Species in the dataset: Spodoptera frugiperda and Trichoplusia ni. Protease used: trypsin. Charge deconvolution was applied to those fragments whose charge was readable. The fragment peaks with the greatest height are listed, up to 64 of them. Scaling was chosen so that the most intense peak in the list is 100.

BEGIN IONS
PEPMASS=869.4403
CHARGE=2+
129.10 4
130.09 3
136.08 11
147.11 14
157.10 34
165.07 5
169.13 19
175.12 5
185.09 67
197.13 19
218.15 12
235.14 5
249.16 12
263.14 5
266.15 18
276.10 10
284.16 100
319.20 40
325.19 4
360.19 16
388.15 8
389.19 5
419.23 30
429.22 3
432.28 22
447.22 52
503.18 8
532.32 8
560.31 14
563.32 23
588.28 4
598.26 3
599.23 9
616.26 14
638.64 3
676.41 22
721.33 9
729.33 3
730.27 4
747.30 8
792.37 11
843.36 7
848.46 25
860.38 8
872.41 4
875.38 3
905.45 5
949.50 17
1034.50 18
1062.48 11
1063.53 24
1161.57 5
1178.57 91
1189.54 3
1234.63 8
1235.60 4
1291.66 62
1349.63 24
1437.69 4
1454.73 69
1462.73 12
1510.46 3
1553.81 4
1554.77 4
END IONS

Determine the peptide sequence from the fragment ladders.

For the precursor at m/z 869.4403 in charge state 2+, the neutral mass is 1736.866 Da.

Starting from water plus a proton (19.018), the y series reads from the C-terminus:
y1 147.11: +128.09 = K
y2 218.15: +71.04 = A
y3 319.20: +101.05 = T
y4 432.28: +113.08 = L/I
y5 563.32: +131.04 = M
y6 676.41: +113.09 = L/I
y8 848.46: +172.05 = a gap (could be D + G, in either order)
y9 949.50: +101.04 = T
y11 1178.57: +229.07 = a gap (could be D + N, in either order)
y12 1291.66: +113.09 = L/I
y13 1454.73: +163.07 = Y
Interval from the last y ion to the full peptide (MH+): 283.14 = a gap (could be P + W, in either order)

Reading from the N-terminal end, the b series starts at a proton (1.007):
b2 185.09: +184.08 = a gap (could be P + S, in either order)
b3 284.16: +99.07 = V
b4 447.22: +163.06 = Y
b5 560.31: +113.09 = L/I
b(n) 1062.48: +502.17 = residues not identified by this step

Combined: {184.08}VYL{229.07}T{172.05}LMLTAK. These steps give only the mass of each gap. Leu and Ile weigh the same, so both are written L.

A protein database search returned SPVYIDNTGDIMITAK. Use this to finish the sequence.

SP weighs 184.085, for the gap of 184.08.
DN weighs 229.070, for the gap of 229.07.
GD weighs 172.048, for the gap of 172.05.
Whole peptide: calculated 1736.865 Da, measured 1736.866.

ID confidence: firm, 99%
Peaks accounted for: 129.10 -> y1-H2O; 130.09 -> y1-NH3; 136.08 -> imm(Y); 147.11 -> y1; 157.10 -> a2; 169.13 -> internal-PV-CO; 185.09 -> b2; 197.13 -> internal-PV; 218.15 -> y2; 235.14 -> internal-VY-CO; 263.14 -> internal-VY; 266.15 -> b3-H2O; 284.16 -> b3; 319.20 -> y3; 360.19 -> internal-PVY; 388.15 -> internal-DNTG; 419.23 -> a4; 429.22 -> b4-H2O; 432.28 -> y4; 447.22 -> b4; 560.31 -> b5; 563.32 -> y5; 676.41 -> y6; 848.46 -> y8; 872.41 -> b8-H2O; 949.50 -> y9; 1062.48 -> b10; 1178.57 -> y11; 1291.66 -> y12; 1437.69 -> y13-NH3; 1454.73 -> y13